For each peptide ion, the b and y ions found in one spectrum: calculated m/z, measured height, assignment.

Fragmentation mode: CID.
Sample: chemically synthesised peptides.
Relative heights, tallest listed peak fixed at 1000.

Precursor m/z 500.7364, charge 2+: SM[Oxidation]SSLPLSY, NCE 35
182.081 | 173 [y1]
235.075 | 373 [b2]
322.107 | 40 [b3]
479.250 | 107 [y4]
679.366 | 200 [y6]
766.398 | 1000 [y7]
819.392 | 253 [b8]

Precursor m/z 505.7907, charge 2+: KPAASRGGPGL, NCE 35
226.155 | 71 [b2]
286.176 | 35 [y3]
368.229 | 24 [b4]
411.733 | 12 [b9++]
440.243 | 47 [b10++]
441.743 | 1000 [y10++]
556.320 | 12 [y6]
611.362 | 12 [b6]
643.352 | 106 [y7]
714.389 | 224 [y8]
725.405 | 12 [b8]
785.426 | 306 [y9]
882.479 | 565 [y10]

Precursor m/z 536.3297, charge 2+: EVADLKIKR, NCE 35
175.119 | 333 [y1]
229.118 | 67 [b2]
303.214 | 200 [y2]
329.242 | 1000 [y5++]
386.756 | 200 [y6++]
415.182 | 133 [b4]
416.298 | 533 [y3]
422.274 | 867 [y7++]
471.808 | 400 [y8++]
544.393 | 467 [y4]
657.477 | 667 [y5]
769.445 | 133 [b7]
772.504 | 267 [y6]
843.541 | 533 [y7]
897.540 | 200 [b8]

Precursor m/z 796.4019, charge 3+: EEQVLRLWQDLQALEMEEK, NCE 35
259.092 | 30 [b2]
276.155 | 80 [y2]
387.151 | 130 [b3]
389.686 | 30 [y6++]
405.198 | 130 [y3]
425.205 | 20 [y7++]
486.219 | 50 [b4]
489.234 | 70 [y8++]
527.788 | 50 [b8++]
536.238 | 370 [y4]
545.776 | 60 [y9++]
591.817 | 140 [b9++]
599.304 | 40 [b5]
603.290 | 30 [y10++]
649.330 | 310 [b10++]
665.281 | 630 [y5]
667.319 | 190 [y11++]
705.872 | 560 [b11++]
755.405 | 90 [b6]
760.359 | 230 [y12++]
769.902 | 750 [b12++]
778.365 | 850 [y6]
805.420 | 260 [b13++]
816.901 | 30 [y13++]
849.402 | 1000 [y7]
861.962 | 350 [b14++]
868.489 | 170 [b7]
894.951 | 200 [y14++]
926.484 | 420 [b15++]
951.493 | 270 [y15++]
977.461 | 730 [y8]
992.004 | 220 [b16++]
1001.027 | 180 [y16++]
1054.568 | 140 [b8]
1056.525 | 280 [b17++]
1065.057 | 190 [y17++]
1090.545 | 80 [y9]
1121.046 | 180 [b18++]
1182.627 | 70 [b9]
1205.572 | 180 [y10]
1297.654 | 40 [b10]
1333.630 | 70 [y11]
1410.738 | 50 [b11]
1538.796 | 10 [b12]

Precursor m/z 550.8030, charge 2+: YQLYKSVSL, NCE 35
219.134 | 120 [y2]
292.129 | 490 [b2]
405.213 | 170 [b3]
441.740 | 40 [b7++]
469.271 | 40 [y8++]
485.256 | 80 [b8++]
533.329 | 250 [y5]
568.277 | 50 [b4]
696.372 | 370 [b5]
783.404 | 20 [b6]
809.477 | 1000 [y7]
882.472 | 260 [b7]
937.535 | 10 [y8]
969.504 | 60 [b8]

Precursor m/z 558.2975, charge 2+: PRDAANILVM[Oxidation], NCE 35
166.053 | 279 [y1]
265.122 | 426 [y2]
313.156 | 49 [b6++]
369.188 | 16 [b3]
369.698 | 115 [b7++]
378.206 | 246 [y3]
426.240 | 312 [b8++]
440.225 | 49 [b4]
475.775 | 738 [b9++]
491.290 | 82 [y4]
509.771 | 33 [y9++]
511.262 | 82 [b5]
605.333 | 33 [y5]
625.305 | 131 [b6]
676.370 | 16 [y6]
738.389 | 508 [b7]
851.473 | 803 [b8]
950.542 | 1000 [b9]

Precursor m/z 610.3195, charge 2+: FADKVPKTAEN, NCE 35
219.113 | 50 [b2]
262.103 | 20 [y2]
334.140 | 70 [b3]
434.188 | 30 [y4]
443.753 | 90 [y8++]
462.235 | 310 [b4]
479.771 | 20 [b9++]
501.267 | 90 [y9++]
536.785 | 60 [y10++]
544.293 | 220 [b10++]
561.303 | 610 [b5]
562.283 | 170 [y5]
658.356 | 30 [b6]
659.336 | 1000 [y6]
758.404 | 240 [y7]
786.451 | 20 [b7]
886.499 | 40 [y8]
887.499 | 50 [b8]
958.536 | 50 [b9]
1001.526 | 40 [y9]
1087.578 | 40 [b10]

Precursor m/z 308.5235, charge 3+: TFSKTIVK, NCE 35
147.113 | 30 [y1]
230.660 | 90 [y4++]
246.181 | 50 [y2]
249.123 | 160 [b2]
283.153 | 10 [b5++]
294.708 | 40 [y5++]
338.224 | 1000 [y6++]
359.265 | 50 [y3]
389.229 | 30 [b7++]
411.758 | 220 [y7++]
460.313 | 30 [y4]
464.250 | 30 [b4]

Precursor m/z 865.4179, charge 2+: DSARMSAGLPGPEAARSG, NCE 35
430.204 | 20 [b4]
461.247 | 90 [y5]
648.277 | 10 [b6]
670.817 | 20 [b14++]
687.342 | 30 [y7]
719.314 | 20 [b7]
728.870 | 10 [y15++]
744.363 | 20 [y8]
764.388 | 40 [y16++]
776.336 | 50 [b8]
784.386 | 100 [b16++]
807.904 | 1000 [y17++]
827.902 | 30 [b17++]
841.416 | 330 [y9]
889.420 | 160 [b9]
954.500 | 20 [y10]
1011.522 | 70 [y11]
1043.494 | 30 [b11]
1082.559 | 40 [y12]
1169.591 | 70 [y13]
1269.589 | 90 [b13]
1300.631 | 70 [y14]
1340.626 | 10 [b14]

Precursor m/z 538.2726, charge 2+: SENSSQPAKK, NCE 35
217.082 | 51 [b2]
275.208 | 228 [y2]
286.182 | 25 [y5++]
331.125 | 63 [b3]
346.245 | 76 [y3]
373.214 | 38 [y7++]
418.157 | 13 [b4]
430.235 | 430 [y8++]
443.298 | 430 [y4]
465.220 | 203 [b9++]
494.757 | 203 [y9++]
505.189 | 1000 [b5]
571.356 | 101 [y5]
633.247 | 25 [b6]
658.388 | 177 [y6]
745.420 | 190 [y7]
801.337 | 89 [b8]
859.463 | 304 [y8]
929.432 | 139 [b9]

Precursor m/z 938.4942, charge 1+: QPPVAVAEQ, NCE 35
347.156 | 23 [y3]
446.225 | 186 [y4]
493.277 | 23 [b5]
517.262 | 233 [y5]
592.345 | 209 [b6]
663.382 | 186 [b7]
713.383 | 558 [y7]
792.425 | 1000 [b8]
810.436 | 116 [y8]

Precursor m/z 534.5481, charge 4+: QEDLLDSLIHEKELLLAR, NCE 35
175.119 | 10 [y1]
236.666 | 10 [y4++]
246.156 | 50 [y2]
258.108 | 10 [b2]
293.208 | 20 [y5++]
357.729 | 10 [y6++]
359.240 | 190 [y3]
370.221 | 60 [y9+++]
407.915 | 20 [y10+++]
421.777 | 10 [y7++]
445.610 | 40 [y11+++]
472.324 | 130 [y4]
474.621 | 560 [y12+++]
486.219 | 30 [b4]
512.963 | 790 [y13+++]
517.595 | 20 [b13+++]
550.658 | 1000 [y14+++]
554.827 | 120 [y9++]
555.289 | 210 [b14+++]
582.798 | 70 [b10++]
585.408 | 40 [y5]
588.352 | 170 [y15+++]
592.984 | 40 [b15+++]
611.369 | 340 [y10++]
626.695 | 390 [y16+++]
630.679 | 20 [b16+++]
647.320 | 30 [b11++]
667.911 | 60 [y11++]
669.709 | 70 [y17+++]
711.427 | 180 [y12++]
714.451 | 50 [y6]
768.941 | 240 [y13++]
825.483 | 40 [y14++]
842.546 | 10 [y7]

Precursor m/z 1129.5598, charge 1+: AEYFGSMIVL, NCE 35
568.240 | 30 [b5]
619.348 | 20 [y6]
766.417 | 40 [y7]
786.313 | 160 [b7]
899.397 | 730 [b8]
929.480 | 50 [y8]
998.465 | 1000 [b9]

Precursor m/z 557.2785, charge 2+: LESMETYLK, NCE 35
243.134 | 310 [b2]
330.166 | 30 [b3]
423.260 | 30 [y3]
500.736 | 10 [y8++]
524.308 | 50 [y4]
590.249 | 20 [b5]
653.350 | 70 [y5]
784.391 | 70 [y6]
854.360 | 30 [b7]
871.423 | 1000 [y7]
967.444 | 30 [b8]
1000.466 | 40 [y8]